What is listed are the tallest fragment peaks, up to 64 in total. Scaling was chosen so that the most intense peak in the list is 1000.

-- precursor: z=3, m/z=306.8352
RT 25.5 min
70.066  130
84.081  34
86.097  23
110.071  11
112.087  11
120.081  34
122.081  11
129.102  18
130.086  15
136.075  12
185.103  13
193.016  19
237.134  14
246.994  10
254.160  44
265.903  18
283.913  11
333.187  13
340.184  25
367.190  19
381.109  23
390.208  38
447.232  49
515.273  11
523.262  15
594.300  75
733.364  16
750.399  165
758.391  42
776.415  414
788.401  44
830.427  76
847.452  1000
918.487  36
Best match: APRFGGSRA 0.99
PTMs: none | Molecular formula: C39H63N15O11 | Calculated mass: 917.4831 Da | Precursor error: +0.7 ppm | Backbone bonds with an ion: 6 of 8 | Protein match: Probable ATP-dependent RNA helicase DDX5 (DDX5, P17844) | Protein's organism: Homo sapiens | Neutral mass: 917.484 Da
Peak assignments:
m/z 70.066: P immonium
m/z 112.087: R-NH3 immonium
m/z 120.081: F immonium
m/z 254.160: internal PR
m/z 333.187: y3
m/z 367.190: y7-NH3 2+
m/z 390.208: y4
m/z 447.232: y5
m/z 515.273: internal PRFGG
m/z 594.300: y6
m/z 750.399: y7
m/z 830.427: y8-NH3
m/z 847.452: y8
m/z 918.487: parent

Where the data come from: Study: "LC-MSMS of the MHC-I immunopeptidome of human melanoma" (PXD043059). The sample is from Homo sapiens. Sample conditions: extract: MHC class I immunoprecipitated peptides. Note that the peptides were measured with no protease digestion. Instrument = orbitrap.